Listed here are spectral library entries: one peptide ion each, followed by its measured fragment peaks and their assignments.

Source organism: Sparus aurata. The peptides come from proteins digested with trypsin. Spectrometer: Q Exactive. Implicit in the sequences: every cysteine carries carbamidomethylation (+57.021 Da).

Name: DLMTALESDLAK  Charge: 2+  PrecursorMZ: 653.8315
[102.055, 5%] = imm. E
[104.053, 45%] = imm. M
[110.071, 6%]
[120.081, 10%]
[129.102, 10%] = y(1)-H2O
[130.086, 6%] = y(1)-NH3
[131.081, 6%]
[136.075, 5%]
[147.112, 13%] = y(1)
[159.091, 7%]
[160.079, 7%]
[173.092, 5%] = internal TA
[183.112, 5%]
[187.107, 8%]
[201.123, 100%] = a(2)
[205.100, 8%] = internal MT-CO
[215.084, 7%] = internal MT-H2O
[218.149, 11%] = y(2)
[229.117, 65%] = b(2)
[233.095, 11%] = internal MT
[243.133, 5%] = internal LE
[286.121, 7%]
[315.136, 4%]
[331.233, 10%] = y(3)
[360.157, 7%] = b(3)
[383.191, 4%]
[443.194, 9%] = b(4)-H2O
[445.191, 6%] = internal LESD
[446.259, 6%] = y(4)
[461.205, 4%] = b(4)
[514.231, 6%] = b(5)-H2O
[516.229, 6%]
[530.769, 4%] = y(10)-H2O 2+
[533.291, 19%] = y(5)
[617.276, 4%]
[662.333, 22%] = y(6)
[775.416, 32%] = y(7)
[846.453, 31%] = y(8)
[947.501, 39%] = y(9)
[1078.541, 13%] = y(10)
Probability: 99%